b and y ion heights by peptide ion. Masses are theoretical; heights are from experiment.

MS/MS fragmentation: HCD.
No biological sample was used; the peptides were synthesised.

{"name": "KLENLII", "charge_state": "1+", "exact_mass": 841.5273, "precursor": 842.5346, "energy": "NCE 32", "x": [132.102, 242.186, 245.186, 358.270, 371.229, 485.272, 598.356, 711.440], "rel": [3, 17, 10, 2, 41, 20, 100, 100], "assignment": ["y1", "b2", "y2", "y3", "b3", "b4", "b5", "b6"]}

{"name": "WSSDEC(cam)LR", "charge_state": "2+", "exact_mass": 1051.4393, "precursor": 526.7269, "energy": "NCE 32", "x": [175.119, 274.119, 288.203, 346.655, 361.151, 390.171, 448.234, 476.178, 577.276, 605.220, 692.303, 779.335, 866.367], "rel": [21, 14, 11, 1, 1, 1, 29, 1, 40, 1, 32, 99, 100], "assignment": ["y1", "b2", "y2", "y5^2", "b3", "y6^2", "y3", "b4", "y4", "b5", "y5", "y6", "y7"]}

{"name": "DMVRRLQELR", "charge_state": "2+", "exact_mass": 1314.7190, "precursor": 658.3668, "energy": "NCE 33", "x": [175.119, 288.203, 346.143, 502.244, 514.769, 571.311, 600.853, 658.388, 814.489, 1028.531], "rel": [2, 2, 1, 1, 1, 1, 3, 100, 1, 1], "assignment": ["y1", "y2", "b3", "b4", "b8^2", "b9^2", "y9^2", "y5", "y6", "b8"]}

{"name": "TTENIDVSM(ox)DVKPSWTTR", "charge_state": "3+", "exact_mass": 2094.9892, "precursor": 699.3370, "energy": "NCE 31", "x": [175.119, 203.103, 332.145, 374.193, 377.214, 438.240, 446.188, 487.775, 559.272, 618.806, 650.326, 662.322, 711.856, 747.378, 769.369, 773.368, 825.911, 875.473, 882.933, 947.454, 974.542, 1089.569, 1323.636], "rel": [7, 34, 3, 6, 5, 4, 12, 3, 5, 6, 6, 39, 21, 100, 64, 4, 19, 24, 17, 24, 16, 8, 8], "assignment": ["y1", "b2", "b3", "y6^2", "y3", "y7^2", "b4", "y8^2", "b5", "y10^2", "y5", "y11^2", "y12^2", "y6", "y13^2", "b7", "y14^2", "y7", "y15^2", "y16^2", "y8", "y9", "y11"]}

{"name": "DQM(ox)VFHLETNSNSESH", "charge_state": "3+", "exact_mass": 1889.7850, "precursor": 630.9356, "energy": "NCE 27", "x": [156.077, 243.109, 244.093, 330.633, 372.151, 387.666, 391.128, 438.178, 459.183, 490.197, 508.729, 559.241, 559.253, 573.226, 627.771, 637.265, 659.790, 660.258, 701.305, 750.839, 774.301, 824.357, 824.849, 875.349, 887.408, 1004.392, 1016.451, 1117.476, 1117.498, 1254.535], "rel": [39, 19, 48, 3, 5, 7, 26, 4, 13, 8, 9, 7, 7, 17, 21, 2, 5, 27, 30, 34, 22, 100, 68, 24, 2, 12, 5, 8, 8, 2], "assignment": ["y1", "y2", "b2", "y6^2", "y3", "b6^2", "b3", "y8^2", "y4", "b4", "b8^2", "y10^2", "b9^2", "y5", "y11^2", "b5", "b11^2", "y6", "y12^2", "y13^2", "y7", "y14^2", "b14^2", "y8", "b7", "y9", "b8", "y10", "b9", "y11"]}

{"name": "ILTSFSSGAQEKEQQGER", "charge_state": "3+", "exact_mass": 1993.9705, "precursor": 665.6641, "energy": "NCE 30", "x": [175.119, 227.175, 328.223, 361.183, 437.723, 489.242, 502.244, 566.273, 601.792, 617.300, 630.302, 673.818, 717.334, 746.343, 790.869, 834.385, 874.438, 884.908, 941.451, 1003.480, 1131.539, 1202.576, 1259.597, 1346.630, 1433.661], "rel": [2, 20, 4, 2, 1, 2, 1, 1, 3, 3, 5, 12, 27, 5, 23, 30, 5, 100, 13, 4, 3, 1, 2, 1, 1], "assignment": ["y1", "b2", "b3", "y3", "y7^2", "y4", "y8^2", "y9^2", "y10^2", "y5", "y11^2", "y12^2", "y13^2", "y6", "y14^2", "y15^2", "y7", "y16^2", "y17^2", "y8", "y9", "y10", "y11", "y12", "y13"]}

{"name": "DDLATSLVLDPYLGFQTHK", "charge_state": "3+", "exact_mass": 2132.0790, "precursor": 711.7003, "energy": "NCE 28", "x": [147.113, 231.061, 344.145, 415.182, 516.230, 545.788, 603.301, 659.843, 660.346, 709.377, 717.368, 765.919, 809.435, 830.452, 859.959, 895.478, 952.020, 993.515, 1090.568, 1205.595, 1318.679, 1417.747], "rel": [14, 37, 89, 40, 10, 72, 32, 40, 30, 58, 48, 29, 44, 16, 98, 54, 10, 8, 100, 43, 40, 11], "assignment": ["y1", "b2", "b3", "b4", "b5", "y9^2", "y10^2", "y11^2", "y5", "y12^2", "y6", "y13^2", "y14^2", "y7", "y15^2", "y16^2", "y17^2", "y8", "y9", "y10", "y11", "y12"]}